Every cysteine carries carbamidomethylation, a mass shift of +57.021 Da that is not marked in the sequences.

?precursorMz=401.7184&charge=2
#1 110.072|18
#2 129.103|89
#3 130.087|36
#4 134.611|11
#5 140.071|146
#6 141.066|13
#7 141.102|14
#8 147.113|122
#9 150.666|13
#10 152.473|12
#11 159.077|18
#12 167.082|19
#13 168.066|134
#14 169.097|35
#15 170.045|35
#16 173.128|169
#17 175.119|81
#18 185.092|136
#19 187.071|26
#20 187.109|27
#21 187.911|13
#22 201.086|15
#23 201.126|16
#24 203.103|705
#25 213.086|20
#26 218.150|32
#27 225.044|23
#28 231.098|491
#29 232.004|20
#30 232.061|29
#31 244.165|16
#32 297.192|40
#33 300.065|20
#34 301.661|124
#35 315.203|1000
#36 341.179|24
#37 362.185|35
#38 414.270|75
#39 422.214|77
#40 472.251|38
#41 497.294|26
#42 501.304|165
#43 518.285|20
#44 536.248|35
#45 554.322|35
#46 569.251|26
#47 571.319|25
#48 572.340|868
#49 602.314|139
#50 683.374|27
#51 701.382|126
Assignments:
y1 +K: 147.113
y2 +A: 218.150
y3 +P: 315.203
y4 +V: 414.270
y5 +S: 501.304
y6 +A: 572.340
y7 +E: 701.382
b2 +TE: 231.098
y1-H2O: 129.103
y1-NH3: 130.087
y2-NH3: 201.126
y3-H2O: 297.192
y7-H2O: 683.374
b2-H2O: 213.086
a2: 203.103
AS-H2O internal: 141.066
PA-CO internal: 141.102
AS internal: 159.077
PA internal: 169.097
SV internal: 187.109
EA internal: 201.086
Top candidate: TEASVPAK (confidence 99%)
PTMs: none
Molecular formula: C34H59N9O13
Monoisotopic mass: 801.4232 Da
Precursor error: -1.2 ppm
Residues the ladder does not order: none

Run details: The sample was taken from Homo sapiens. Tandem mass spectra were obtained by HCD.